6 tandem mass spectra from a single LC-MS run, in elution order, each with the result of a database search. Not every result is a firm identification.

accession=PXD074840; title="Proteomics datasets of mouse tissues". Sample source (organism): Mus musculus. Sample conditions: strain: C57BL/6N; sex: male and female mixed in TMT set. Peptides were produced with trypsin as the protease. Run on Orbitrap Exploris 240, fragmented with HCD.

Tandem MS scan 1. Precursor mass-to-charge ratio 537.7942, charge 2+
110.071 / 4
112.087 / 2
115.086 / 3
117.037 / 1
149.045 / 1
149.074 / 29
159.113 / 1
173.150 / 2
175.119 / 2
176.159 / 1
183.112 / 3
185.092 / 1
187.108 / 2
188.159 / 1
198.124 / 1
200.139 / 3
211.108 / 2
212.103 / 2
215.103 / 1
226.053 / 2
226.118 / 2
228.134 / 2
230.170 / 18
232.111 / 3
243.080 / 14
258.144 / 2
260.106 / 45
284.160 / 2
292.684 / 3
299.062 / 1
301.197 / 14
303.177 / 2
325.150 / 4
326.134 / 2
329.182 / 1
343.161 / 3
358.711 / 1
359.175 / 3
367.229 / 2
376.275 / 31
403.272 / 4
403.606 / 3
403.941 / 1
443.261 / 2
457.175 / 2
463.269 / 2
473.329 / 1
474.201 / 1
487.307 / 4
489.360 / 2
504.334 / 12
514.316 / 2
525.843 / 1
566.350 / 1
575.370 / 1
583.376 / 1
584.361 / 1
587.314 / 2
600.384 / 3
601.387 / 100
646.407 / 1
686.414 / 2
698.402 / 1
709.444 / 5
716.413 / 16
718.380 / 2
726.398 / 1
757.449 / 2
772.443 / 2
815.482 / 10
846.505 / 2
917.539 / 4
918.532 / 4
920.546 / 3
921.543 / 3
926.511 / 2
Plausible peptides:
  MQVDPQK[+229.1629] [0.98]
Peak annotations: [(376.275, "y1 +K[+229.1629]"), (504.334, "y2 +Q"), (601.387, "y3 +P"), (716.413, "y4 +D"), (358.711, "y4^2"), (815.482, "y5 +V"), (260.106, "b2 +MQ"), (359.175, "b3 +V"), (474.201, "b4 +D"), (487.307, "y2-NH3"), (583.376, "y3-H2O"), (584.361, "y3-NH3"), (698.402, "y4-H2O"), (926.511, "y6-NH3"), (463.269, "y6-H2O^2"), (243.080, "b2-NH3"), (457.175, "b4-NH3"), (232.111, "a2"), (187.108, "int(VD-CO)"), (198.124, "int(PQ-CO)"), (200.139, "int(QV-CO)"), (215.103, "int(VD)"), (226.118, "int(PQ)"), (228.134, "int(QV)"), (343.161, "int(QVD)"), (230.170, "tag ion")]

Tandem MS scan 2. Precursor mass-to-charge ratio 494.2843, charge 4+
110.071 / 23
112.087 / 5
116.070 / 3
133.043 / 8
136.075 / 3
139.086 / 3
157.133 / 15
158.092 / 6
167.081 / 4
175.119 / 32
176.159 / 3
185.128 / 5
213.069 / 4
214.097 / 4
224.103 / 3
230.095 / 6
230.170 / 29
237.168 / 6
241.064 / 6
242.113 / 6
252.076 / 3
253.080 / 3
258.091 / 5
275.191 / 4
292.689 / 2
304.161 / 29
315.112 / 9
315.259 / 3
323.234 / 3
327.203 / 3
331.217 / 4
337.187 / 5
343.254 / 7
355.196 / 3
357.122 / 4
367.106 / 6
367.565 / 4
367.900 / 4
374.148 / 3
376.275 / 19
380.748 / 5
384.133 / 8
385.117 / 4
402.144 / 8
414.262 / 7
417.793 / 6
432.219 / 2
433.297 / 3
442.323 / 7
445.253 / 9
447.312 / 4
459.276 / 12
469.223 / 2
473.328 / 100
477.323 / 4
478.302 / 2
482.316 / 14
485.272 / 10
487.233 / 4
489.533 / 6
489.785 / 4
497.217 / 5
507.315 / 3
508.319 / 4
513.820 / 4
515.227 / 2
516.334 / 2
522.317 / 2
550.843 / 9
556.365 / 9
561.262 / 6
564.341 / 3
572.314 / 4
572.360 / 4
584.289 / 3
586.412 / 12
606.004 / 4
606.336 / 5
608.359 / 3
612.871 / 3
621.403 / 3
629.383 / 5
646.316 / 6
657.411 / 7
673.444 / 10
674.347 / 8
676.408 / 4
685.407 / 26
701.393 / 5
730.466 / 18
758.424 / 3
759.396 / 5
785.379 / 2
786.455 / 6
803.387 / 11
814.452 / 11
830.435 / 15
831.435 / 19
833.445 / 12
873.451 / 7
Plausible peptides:
  [+229.1629]-TQLGEDHEK[+229.1629]TK[+229.1629] as its M+1 isotope [0.90]
Peak annotations: [(376.275, "y1 +K[+229.1629]"), (477.323, "y2 +T"), (417.793, "y3^2 +K[+229.1629]"), (482.316, "y4^2 +E"), (550.843, "y5^2 +H"), (367.565, "y5^3"), (608.359, "y6^2 +D"), (701.393, "y8^2 +GE"), (331.217, "b1 +[+229.1629]-T"), (459.276, "b2 +Q"), (572.360, "b3 +L"), (629.383, "b4 +G"), (758.424, "b5 +E"), (873.451, "b6 +D"), (489.533, "precursor-H2O^4"), (489.785, "precursor-NH3^4"), (110.071, "imm H"), (230.170, "tag ion"), (367.900, "y5^3 13C")]

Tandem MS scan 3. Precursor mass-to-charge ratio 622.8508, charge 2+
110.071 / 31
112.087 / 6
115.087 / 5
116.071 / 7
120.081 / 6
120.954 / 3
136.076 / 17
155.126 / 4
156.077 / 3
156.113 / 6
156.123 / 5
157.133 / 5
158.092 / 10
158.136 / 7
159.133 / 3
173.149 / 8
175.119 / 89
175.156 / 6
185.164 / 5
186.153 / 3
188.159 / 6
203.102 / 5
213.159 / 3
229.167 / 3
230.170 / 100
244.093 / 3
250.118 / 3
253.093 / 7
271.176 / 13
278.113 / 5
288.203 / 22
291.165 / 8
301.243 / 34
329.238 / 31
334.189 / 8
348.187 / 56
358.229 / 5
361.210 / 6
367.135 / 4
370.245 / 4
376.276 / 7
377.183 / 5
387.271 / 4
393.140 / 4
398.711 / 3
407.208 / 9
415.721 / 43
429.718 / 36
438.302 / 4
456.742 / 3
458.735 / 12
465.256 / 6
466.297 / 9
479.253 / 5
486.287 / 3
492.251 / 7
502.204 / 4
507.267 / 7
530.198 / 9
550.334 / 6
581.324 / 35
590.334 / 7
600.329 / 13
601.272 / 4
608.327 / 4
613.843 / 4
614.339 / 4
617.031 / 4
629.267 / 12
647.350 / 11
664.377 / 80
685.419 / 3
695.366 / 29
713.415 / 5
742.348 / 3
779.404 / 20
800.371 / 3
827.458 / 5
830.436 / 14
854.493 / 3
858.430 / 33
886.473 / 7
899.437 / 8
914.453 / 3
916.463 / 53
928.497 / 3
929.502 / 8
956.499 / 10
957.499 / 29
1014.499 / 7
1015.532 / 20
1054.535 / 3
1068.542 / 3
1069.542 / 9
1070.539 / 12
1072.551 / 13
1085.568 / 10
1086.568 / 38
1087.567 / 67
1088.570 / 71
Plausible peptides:
  [+229.1629]-VHDNYVIR [0.99]
Peak annotations: [(175.119, "y1 +R"), (288.203, "y2 +I"), (387.271, "y3 +V"), (550.334, "y4 +Y"), (664.377, "y5 +N"), (779.404, "y6 +D"), (916.463, "y7 +H"), (458.735, "y7^2"), (329.238, "b1 +[+229.1629]-V"), (466.297, "b2 +H"), (581.324, "b3 +D"), (695.366, "b4 +N"), (348.187, "b4^2"), (858.430, "b5 +Y"), (429.718, "b5^2"), (957.499, "b6 +V"), (479.253, "b6^2"), (158.092, "y1-NH3"), (271.176, "y2-NH3"), (370.245, "y3-NH3"), (647.350, "y5-NH3"), (899.437, "y7-NH3"), (301.243, "a1"), (438.302, "a2"), (830.436, "a5"), (929.502, "a6"), (613.843, "precursor-H2O^2"), (614.339, "precursor-NH3^2"), (185.164, "int(VI-CO)"), (213.159, "int(VI)"), (250.118, "int(NY-CO)"), (253.093, "int(HD)"), (278.113, "int(NY)"), (367.135, "int(HDN)"), (377.183, "int(NYV)"), (393.140, "int(DNY)"), (530.198, "int(HDNY)"), (110.071, "imm H"), (112.087, "imm R-NH3"), (136.076, "imm Y"), (230.170, "tag ion")]

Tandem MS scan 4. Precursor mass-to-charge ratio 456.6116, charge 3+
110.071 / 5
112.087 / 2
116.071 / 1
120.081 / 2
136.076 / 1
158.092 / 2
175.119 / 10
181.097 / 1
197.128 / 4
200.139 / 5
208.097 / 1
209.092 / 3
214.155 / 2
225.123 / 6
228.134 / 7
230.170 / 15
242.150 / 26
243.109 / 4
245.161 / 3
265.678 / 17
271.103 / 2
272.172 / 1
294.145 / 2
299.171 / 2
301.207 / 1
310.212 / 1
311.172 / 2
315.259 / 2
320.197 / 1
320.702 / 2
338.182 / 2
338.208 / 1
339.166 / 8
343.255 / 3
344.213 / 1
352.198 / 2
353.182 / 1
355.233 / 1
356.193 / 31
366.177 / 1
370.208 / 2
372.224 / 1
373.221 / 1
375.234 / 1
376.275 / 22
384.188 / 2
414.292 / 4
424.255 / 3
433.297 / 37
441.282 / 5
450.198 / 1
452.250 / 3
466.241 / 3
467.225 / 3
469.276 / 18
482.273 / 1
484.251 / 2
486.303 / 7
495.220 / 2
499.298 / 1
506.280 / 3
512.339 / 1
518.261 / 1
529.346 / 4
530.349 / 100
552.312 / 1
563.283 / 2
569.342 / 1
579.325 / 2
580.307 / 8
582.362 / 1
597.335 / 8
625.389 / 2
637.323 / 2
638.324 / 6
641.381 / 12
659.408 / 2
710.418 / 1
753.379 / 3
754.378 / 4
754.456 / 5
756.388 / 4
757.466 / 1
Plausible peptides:
  LQNLQLQPGK[+229.1629] [0.99]
Peak annotations: [(376.275, "y1 +K[+229.1629]"), (433.297, "y2 +G"), (530.349, "y3 +P"), (265.678, "y3^2"), (242.150, "b2 +LQ"), (356.193, "b3 +N"), (469.276, "b4 +L"), (597.335, "b5 +Q"), (710.418, "b6 +L"), (512.339, "y3-H2O"), (641.381, "y4-NH3"), (225.123, "b2-NH3"), (338.182, "b3-H2O"), (339.166, "b3-NH3"), (452.250, "b4-NH3"), (579.325, "b5-H2O"), (580.307, "b5-NH3"), (214.155, "a2"), (441.282, "a4"), (569.342, "a5"), (200.139, "int(NL-CO)"), (228.134, "int(NL)"), (243.109, "int(QN)"), (355.233, "int(LQL)"), (370.208, "int(QLQ)"), (484.251, "int(QNLQ)"), (230.170, "tag ion")]

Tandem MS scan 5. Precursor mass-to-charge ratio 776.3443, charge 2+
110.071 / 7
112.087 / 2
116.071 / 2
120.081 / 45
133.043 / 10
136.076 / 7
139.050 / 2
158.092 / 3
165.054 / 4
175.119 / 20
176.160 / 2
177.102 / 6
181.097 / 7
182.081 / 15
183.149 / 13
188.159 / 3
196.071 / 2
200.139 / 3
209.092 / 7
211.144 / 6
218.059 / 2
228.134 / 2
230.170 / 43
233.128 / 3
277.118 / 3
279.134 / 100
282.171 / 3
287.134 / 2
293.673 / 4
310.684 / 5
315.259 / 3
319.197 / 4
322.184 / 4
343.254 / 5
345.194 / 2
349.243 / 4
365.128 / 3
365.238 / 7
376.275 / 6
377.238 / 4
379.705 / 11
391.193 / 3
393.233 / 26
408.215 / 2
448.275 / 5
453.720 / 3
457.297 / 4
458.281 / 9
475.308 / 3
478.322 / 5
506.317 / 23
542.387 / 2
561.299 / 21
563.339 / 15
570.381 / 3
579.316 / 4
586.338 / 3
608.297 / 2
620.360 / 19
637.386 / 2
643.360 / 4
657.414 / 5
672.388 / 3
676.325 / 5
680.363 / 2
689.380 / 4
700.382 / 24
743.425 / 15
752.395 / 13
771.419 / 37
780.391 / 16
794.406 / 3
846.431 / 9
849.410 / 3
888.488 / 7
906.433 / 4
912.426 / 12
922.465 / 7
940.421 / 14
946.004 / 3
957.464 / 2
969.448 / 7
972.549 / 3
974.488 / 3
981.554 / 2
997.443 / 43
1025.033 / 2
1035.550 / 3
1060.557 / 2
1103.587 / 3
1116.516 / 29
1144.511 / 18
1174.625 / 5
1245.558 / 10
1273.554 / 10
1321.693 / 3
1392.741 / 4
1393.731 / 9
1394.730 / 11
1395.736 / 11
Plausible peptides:
  [+229.1629]-YIGGC[+57.0215]C[+57.0215]GFEPY [0.99]
Peak annotations: [(182.081, "y1 +Y"), (279.134, "y2 +P"), (393.233, "b1 +[+229.1629]-Y"), (506.317, "b2 +I"), (563.339, "b3 +G"), (620.360, "b4 +G"), (780.391, "b5 +C[+57.0215]"), (940.421, "b6 +C[+57.0215]"), (997.443, "b7 +G"), (1144.511, "b8 +F"), (1273.554, "b9 +E"), (365.238, "a1"), (478.322, "a2"), (752.395, "a5"), (912.426, "a6"), (969.448, "a7"), (1116.516, "a8"), (1245.558, "a9"), (218.059, "int(GC[+57.0215])"), (228.134, "int(IGG)"), (277.118, "int(FE)"), (365.128, "int(C[+57.0215]GF)"), (120.081, "imm F"), (133.043, "imm C(cam)"), (136.076, "imm Y"), (230.170, "tag ion")]

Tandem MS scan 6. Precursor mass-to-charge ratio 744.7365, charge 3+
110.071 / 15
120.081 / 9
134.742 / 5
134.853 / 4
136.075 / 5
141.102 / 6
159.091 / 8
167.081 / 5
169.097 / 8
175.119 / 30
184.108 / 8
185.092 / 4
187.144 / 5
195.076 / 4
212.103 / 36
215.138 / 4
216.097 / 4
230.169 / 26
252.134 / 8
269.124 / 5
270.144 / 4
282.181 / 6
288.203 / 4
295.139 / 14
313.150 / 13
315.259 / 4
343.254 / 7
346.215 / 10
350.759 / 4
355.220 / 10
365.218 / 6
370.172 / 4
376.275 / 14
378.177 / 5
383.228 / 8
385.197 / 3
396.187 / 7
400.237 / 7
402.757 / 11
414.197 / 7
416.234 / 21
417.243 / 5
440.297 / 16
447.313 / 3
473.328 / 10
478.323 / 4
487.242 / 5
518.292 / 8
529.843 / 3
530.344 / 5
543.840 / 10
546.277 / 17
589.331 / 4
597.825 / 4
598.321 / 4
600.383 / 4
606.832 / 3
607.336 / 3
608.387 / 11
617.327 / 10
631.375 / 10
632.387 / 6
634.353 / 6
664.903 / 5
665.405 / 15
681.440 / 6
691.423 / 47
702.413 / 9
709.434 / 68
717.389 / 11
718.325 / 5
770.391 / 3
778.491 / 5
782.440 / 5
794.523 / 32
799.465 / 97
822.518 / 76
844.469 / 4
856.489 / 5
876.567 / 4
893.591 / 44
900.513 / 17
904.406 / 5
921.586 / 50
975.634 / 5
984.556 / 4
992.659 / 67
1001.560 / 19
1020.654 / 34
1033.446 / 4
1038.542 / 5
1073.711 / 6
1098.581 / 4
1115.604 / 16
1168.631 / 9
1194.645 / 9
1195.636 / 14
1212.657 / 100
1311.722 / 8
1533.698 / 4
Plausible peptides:
  [+229.1629]-LK[+229.1629]PGTMIEWGN[+0.9840]NWAR [0.75]
Peak annotations: [(175.119, "y1 +R"), (546.277, "y4 +NWA"), (718.325, "y6 +GN[+0.9840]"), (904.406, "y7 +W"), (1033.446, "y8 +E"), (343.254, "b1 +[+229.1629]-L"), (350.759, "b2^2 +K[+229.1629]"), (478.323, "b5^2 +PGT"), (543.840, "b6^2 +M"), (600.383, "b7^2 +I"), (664.903, "b8^2 +E"), (315.259, "a1"), (159.091, "imm W"), (230.169, "tag ion")]